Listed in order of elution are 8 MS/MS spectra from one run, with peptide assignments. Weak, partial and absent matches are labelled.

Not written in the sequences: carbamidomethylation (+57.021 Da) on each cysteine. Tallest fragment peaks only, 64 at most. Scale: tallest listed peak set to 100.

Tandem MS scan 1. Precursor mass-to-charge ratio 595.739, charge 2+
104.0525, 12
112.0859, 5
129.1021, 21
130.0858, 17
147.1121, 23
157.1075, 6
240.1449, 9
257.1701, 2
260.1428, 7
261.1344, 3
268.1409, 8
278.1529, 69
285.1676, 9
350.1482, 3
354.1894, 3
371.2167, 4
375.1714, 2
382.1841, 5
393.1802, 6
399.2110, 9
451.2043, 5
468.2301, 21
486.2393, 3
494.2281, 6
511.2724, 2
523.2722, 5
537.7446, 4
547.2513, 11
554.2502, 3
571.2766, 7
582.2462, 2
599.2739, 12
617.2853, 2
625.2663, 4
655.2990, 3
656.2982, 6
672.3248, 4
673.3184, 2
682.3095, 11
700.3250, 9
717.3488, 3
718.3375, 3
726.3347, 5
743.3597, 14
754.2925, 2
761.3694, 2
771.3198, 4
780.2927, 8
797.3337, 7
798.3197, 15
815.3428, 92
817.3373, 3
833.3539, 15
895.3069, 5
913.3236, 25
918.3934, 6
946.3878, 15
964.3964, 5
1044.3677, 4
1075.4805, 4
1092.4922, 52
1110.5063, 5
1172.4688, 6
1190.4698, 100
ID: RQNS(ph)MTDMK (secure)
Chemical formula: C42H76N15O19PS2
Intensity explained: 67%
Neutral mass: 1189.463 Da
Fragment annotation:
  104.0525 immonium M
  112.0859 immonium R-NH3
  129.1021 y(1)-H2O
  130.0858 y(1)-NH3
  147.1121 y(1)
  257.1701 a(2)
  260.1428 y(2)-H2O
  268.1409 b(2)-NH3
  278.1529 y(2)
  285.1676 b(2)
  371.2167 a(3)
  375.1714 y(3)-H2O
  382.1841 b(3)-NH3
  393.1802 y(3)
  399.2110 b(3)
  468.2301 b(4)-H3PO4
  494.2281 y(4)
  599.2739 b(5)-H3PO4
  625.2663 y(5)
  700.3250 b(6)-H3PO4
  780.2927 b(6)-H2O
  815.3428 b(7)-H3PO4
  895.3069 b(7)-H2O
  913.3236 b(7)
  946.3878 b(8)-H3PO4
  1044.3677 b(8)
  1190.4698 precursor

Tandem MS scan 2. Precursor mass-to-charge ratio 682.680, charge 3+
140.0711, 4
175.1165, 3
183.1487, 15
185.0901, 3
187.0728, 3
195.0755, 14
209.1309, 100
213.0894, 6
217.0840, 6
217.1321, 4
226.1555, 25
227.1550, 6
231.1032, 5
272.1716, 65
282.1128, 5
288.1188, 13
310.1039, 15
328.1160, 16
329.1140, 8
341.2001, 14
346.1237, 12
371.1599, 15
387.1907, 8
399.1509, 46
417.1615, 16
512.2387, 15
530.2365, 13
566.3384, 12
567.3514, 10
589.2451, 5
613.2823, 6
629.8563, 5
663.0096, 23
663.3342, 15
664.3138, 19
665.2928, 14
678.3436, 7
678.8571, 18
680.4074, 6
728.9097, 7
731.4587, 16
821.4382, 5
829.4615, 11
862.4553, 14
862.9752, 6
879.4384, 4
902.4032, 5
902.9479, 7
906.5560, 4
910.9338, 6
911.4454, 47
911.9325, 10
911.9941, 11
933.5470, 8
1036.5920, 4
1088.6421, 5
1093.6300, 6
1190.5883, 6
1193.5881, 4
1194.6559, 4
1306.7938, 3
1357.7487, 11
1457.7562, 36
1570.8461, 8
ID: none found
Neutral mass: 2045.018 Da

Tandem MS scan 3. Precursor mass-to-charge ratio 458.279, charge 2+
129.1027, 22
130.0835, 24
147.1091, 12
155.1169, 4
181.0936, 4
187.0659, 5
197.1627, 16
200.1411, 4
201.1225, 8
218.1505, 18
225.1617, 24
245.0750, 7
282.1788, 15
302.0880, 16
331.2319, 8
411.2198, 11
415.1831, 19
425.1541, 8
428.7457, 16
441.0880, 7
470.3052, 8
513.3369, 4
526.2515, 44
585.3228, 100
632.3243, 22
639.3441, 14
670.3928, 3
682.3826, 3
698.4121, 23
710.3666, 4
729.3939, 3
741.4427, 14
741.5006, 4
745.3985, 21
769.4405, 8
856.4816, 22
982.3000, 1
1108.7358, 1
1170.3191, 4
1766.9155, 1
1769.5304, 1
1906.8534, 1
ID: no reliable match
Neutral mass: 914.543 Da

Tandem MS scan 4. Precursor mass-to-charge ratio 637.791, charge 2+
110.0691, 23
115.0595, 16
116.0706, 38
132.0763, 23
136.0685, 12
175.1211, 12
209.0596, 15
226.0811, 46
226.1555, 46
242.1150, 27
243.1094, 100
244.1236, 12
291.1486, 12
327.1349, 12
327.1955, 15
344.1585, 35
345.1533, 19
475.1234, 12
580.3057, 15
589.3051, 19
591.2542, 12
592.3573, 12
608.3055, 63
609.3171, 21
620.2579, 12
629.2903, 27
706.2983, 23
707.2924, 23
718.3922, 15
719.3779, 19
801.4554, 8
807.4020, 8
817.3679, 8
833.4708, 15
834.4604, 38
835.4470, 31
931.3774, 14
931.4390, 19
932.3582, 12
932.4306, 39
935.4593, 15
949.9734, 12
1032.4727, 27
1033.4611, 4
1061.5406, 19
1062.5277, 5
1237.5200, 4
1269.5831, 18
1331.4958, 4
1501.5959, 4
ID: NQTPKPPATGS(ph)P (favoured); else NQTPKPPAT(ph)GSP (outside chance)
Neutral mass: 1273.567 Da
Fragment annotation, assuming the first:
  116.0706 y(1)
  226.0811 b(2)-NH3
  226.1555 internal PK
  242.1150 y(3)-H3PO4
  243.1094 b(2)
  327.1349 b(3)-NH3
  344.1585 b(3)
  608.3055 y(7)-H3PO4
  629.2903 precursor-NH3(2+)
  834.4604 b(8)
  931.4390 y(9)
  1032.4727 y(10)
  1061.5406 b(11)-H3PO4

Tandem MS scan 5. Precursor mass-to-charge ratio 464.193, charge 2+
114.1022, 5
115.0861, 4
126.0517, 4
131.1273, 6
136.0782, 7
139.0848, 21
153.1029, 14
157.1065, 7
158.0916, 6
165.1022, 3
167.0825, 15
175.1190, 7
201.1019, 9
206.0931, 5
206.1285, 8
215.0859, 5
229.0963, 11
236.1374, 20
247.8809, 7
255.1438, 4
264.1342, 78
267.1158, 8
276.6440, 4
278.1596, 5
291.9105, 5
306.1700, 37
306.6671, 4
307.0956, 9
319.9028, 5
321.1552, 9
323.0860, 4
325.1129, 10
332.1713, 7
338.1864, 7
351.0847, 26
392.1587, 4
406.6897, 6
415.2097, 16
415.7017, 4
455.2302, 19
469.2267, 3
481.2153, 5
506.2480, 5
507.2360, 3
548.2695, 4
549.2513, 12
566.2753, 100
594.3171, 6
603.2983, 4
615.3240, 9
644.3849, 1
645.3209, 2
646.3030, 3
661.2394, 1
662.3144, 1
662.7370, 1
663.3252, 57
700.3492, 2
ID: S(ph)PPPMYR (probable)
Chemical formula: C38H59N10O13PS
Intensity explained: 51%
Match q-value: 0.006
Neutral mass: 926.371 Da
Fragment annotation:
  136.0782 immonium Y
  158.0916 y(1)-NH3
  167.0825 b(2)-H3PO4
  175.1190 y(1)
  264.1342 b(3)-H3PO4
  321.1552 y(2)-NH3
  332.1713 y(5)(2+)
  338.1864 y(2)
  415.2097 precursor-H3PO4(2+)
  469.2267 y(3)
  548.2695 y(4)-H2O
  549.2513 y(4)-NH3
  566.2753 y(4)
  646.3030 y(5)-NH3
  663.3252 y(5)

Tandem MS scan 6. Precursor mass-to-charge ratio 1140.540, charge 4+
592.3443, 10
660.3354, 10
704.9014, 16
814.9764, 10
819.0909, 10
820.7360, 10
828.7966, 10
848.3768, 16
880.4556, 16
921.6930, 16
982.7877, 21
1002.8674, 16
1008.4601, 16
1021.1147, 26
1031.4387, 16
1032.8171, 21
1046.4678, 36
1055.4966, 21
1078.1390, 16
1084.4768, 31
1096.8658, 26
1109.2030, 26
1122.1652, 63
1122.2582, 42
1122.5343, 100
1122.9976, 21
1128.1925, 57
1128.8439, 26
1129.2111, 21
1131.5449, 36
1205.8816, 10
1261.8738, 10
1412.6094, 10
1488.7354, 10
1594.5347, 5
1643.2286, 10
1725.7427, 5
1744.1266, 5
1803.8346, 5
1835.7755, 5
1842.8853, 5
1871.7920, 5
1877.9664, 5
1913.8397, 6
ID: unknown
Neutral mass: 4558.131 Da

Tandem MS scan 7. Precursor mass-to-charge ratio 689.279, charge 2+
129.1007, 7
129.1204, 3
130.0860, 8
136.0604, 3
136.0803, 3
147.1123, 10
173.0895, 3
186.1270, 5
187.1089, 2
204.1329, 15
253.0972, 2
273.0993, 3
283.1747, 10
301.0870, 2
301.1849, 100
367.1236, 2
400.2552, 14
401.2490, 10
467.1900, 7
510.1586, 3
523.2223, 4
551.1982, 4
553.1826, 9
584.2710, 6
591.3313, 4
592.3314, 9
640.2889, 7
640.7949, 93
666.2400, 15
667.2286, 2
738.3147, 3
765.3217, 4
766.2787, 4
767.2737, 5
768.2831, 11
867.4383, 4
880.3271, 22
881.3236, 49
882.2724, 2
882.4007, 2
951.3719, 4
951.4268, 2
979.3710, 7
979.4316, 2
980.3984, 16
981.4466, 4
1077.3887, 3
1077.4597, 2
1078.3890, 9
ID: no reliable match
Neutral mass: 1376.543 Da

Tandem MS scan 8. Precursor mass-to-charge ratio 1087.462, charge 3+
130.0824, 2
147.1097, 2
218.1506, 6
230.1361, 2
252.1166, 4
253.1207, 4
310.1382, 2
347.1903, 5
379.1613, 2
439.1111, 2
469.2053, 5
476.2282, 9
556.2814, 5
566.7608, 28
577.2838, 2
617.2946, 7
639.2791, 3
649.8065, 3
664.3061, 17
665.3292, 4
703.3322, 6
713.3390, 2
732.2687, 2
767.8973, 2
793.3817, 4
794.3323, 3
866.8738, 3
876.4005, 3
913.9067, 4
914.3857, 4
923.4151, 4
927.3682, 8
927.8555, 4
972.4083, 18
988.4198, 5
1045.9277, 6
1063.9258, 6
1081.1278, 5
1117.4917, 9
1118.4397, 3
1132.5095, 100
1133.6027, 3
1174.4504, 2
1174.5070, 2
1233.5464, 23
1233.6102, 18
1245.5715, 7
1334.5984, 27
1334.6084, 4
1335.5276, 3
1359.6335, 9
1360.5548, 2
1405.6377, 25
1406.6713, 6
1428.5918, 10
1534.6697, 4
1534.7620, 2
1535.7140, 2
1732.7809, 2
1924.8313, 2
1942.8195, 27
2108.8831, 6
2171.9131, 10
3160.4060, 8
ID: unidentified
Neutral mass: 3259.364 Da

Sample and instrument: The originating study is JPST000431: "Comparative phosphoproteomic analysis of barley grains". The study asks how abscisic acid signalling through protein phosphorylation changes during after-ripening, when barley seed dormancy is lost. Phosphoproteomes of embryos from barley grains were compared. Recorded for this sample: organism: Hordeum vulgare; material: seed embryo; extract: phosphopeptide enrichment (HAMMOC). The proteins underwent trypsin digestion. Instrument: TripleTOF 5600.